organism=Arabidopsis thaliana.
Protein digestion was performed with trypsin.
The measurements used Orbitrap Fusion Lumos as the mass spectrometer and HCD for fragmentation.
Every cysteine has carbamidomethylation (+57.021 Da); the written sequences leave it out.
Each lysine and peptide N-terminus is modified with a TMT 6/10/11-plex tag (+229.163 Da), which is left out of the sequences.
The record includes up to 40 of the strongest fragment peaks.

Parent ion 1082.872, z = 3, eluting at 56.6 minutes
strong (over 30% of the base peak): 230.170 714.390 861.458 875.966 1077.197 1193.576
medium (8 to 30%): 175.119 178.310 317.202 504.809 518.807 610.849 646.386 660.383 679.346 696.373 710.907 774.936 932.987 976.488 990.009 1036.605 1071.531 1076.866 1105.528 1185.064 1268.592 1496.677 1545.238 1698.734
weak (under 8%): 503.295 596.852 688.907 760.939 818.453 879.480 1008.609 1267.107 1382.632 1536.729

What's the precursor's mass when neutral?
Computed: 3245.594 Da. Method: (m/z − 1.00728) × 3.

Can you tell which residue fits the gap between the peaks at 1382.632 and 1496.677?
The gap equals 114.045 and corresponds to asparagine (N), which has a residue mass of 114.043.

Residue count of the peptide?
25 residues.

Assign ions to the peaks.
y1 +R (175.119), y4 +SQI (503.295), y6 +PN (714.390), y7 +F (861.458), y8 +D (976.488), y9 +E (1105.528), y10 +Y (1268.592), y11 +N (1382.632), y12 +N (1496.677), y14 +SD (1698.734), b1 +S (317.202), b5 (679.346), b6 +K (1036.605), b6^2+ (518.807), b8^2+ +PS (610.849), b9^2+ +V (660.383), b10^2+ +T (710.907), b11^2+ +Q (774.936), b12^2+ +S (818.453), b13^2+ +D (875.966), b14^2+ +N (932.987), b15^2+ +N (990.009), b16^2+ +Y (1071.531), b18^2+ +ED (1193.576), b19^2+ +F (1267.107), y6-H2O (696.373), b18-NH3^2+ (1185.064), a6 (1008.609), precursor-H2O^3+ (1076.866), precursor-NH3^3+ (1077.197), intact tag (230.170)

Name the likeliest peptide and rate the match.
SSSTSKPSVTQSDNNYEDFPNSQIR [99%]

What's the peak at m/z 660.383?
m/z 660.383: b9^2+, the first 9 residues (SSSTSKPSV), charge 2+.

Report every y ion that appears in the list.
y1, y4, y6, y7, y8, y9, y10, y11, y12 and y14.